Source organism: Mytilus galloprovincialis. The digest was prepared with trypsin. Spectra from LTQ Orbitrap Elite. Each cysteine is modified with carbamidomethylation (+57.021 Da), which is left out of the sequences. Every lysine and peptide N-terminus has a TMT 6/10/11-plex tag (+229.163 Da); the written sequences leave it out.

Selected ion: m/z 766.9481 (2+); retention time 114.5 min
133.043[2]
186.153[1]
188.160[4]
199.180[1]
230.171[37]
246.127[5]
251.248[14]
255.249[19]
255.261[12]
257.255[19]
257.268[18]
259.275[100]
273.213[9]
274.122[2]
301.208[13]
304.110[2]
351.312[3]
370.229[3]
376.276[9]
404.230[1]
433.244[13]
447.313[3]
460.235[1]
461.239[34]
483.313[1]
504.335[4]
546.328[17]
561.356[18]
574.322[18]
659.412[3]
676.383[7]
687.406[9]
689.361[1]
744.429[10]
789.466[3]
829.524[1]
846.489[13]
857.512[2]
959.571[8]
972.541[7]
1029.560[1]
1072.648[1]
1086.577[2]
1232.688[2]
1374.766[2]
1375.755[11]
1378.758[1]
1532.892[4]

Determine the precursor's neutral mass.
Take the m/z, subtract 1.00728, multiply what remains by 2, and you get 1531.882 Da.

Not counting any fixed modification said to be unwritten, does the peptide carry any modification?
Nope.

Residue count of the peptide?
Residue count: 11.

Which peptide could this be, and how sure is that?
ACIIGLDGGAK
Confidence in the match: 99%

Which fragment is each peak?
- Imm-C(cam), 133.043
- intact tag, 230.171
- internal CI-CO, 246.127
- a_1+, 273.213
- internal CI, 274.122
- b_1+, 301.208
- y_1+, 376.276
- a_2+, 433.244
- y_2+, 447.313
- b_2+, 461.239
- y_3+, 504.335
- a_3+, 546.328
- y_4+, 561.356
- b_3+, 574.322
- a_4+, 659.412
- y_5+, 676.383
- b_4+, 687.406
- b_5+, 744.429
- y_6+, 789.466
- y_7+, 846.489
- b_6+, 857.512
- y_8+, 959.571
- b_7+, 972.541
- b_8+, 1029.560
- y_9+, 1072.648
- b_9+, 1086.577
- y_10+, 1232.688
- prec+, 1532.892

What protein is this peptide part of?
Profilin (MGAL_10B051314, A0A8B6E3S0), residues 100 to 110; it is shared, with other genes numbering 2.

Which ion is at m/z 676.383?
The ion y_5+ accounts for m/z 676.383: the last 5 residues (DGGAK), charge 1+.

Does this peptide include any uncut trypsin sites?
No site was missed.